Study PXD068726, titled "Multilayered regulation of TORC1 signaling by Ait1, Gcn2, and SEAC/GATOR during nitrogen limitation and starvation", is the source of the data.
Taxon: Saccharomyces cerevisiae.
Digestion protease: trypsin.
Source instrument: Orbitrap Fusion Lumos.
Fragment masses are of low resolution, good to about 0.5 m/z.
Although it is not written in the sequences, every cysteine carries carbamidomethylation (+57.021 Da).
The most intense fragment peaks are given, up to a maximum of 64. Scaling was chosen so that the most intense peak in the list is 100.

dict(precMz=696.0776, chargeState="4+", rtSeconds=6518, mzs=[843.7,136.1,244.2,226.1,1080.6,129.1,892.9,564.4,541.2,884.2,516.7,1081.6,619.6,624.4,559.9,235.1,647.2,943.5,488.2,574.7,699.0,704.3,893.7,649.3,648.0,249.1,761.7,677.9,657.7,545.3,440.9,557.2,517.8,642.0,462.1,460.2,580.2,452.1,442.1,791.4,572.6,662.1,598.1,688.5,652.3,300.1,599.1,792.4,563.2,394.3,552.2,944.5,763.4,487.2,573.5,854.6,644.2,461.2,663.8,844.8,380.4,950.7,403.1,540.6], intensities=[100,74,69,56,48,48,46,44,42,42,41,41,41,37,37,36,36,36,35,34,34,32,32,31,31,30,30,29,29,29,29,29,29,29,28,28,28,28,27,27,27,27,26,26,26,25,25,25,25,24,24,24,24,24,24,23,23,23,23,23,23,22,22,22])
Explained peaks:
y(2) +PK: 244.2
y(8): 943.5
y(9) +H: 1080.6
y(13)(2+): 761.7
y(14)(2+) +Y: 843.7
y(15)(2+) +V: 892.9
b(8): 884.2
y(1)-H2O: 129.1
y(2)-H2O: 226.1
y(12)-H2O(2+): 688.5
b(5)-H2O: 563.2
Imm-Y: 136.1
y(8) M+1: 944.5
y(9) M+1: 1081.6
Candidate sequences: {"NDS(ph)PSDTSIVYETVIHDNDLNKPK": "70%", "NDSPS(ph)DTSIVYETVIHDNDLNKPK": "20%"}
The peaks do not settle the modification site.
Measured neutral mass: 2780.281 Da